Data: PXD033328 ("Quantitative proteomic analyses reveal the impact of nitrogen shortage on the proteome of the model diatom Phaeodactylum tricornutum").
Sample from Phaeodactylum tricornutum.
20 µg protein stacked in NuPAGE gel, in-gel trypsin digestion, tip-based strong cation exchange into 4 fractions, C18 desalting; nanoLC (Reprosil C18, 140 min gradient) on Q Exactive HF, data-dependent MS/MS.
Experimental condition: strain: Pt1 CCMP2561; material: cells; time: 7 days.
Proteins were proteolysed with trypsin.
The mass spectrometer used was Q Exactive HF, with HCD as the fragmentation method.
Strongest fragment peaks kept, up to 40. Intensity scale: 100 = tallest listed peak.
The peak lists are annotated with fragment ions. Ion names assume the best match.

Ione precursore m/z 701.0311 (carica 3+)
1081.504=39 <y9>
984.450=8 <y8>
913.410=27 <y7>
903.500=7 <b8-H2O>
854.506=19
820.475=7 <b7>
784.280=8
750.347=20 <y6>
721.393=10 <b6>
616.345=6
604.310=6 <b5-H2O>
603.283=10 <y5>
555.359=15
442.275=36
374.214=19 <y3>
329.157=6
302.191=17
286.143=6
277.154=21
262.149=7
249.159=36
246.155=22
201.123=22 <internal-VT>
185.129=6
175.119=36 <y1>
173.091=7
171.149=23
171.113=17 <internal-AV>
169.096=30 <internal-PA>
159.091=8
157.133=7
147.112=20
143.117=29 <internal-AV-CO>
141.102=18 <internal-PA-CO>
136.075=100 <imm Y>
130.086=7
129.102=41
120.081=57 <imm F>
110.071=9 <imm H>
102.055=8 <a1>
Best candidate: EIK[Carbamyl]HAVVTVPAYFNDAQR (0.45) or [Carbamyl]-EIKHAVVTVPAYFNDAQR (0.35)
The site of the modification is ambiguous.
Observed mass: 2100.071 Da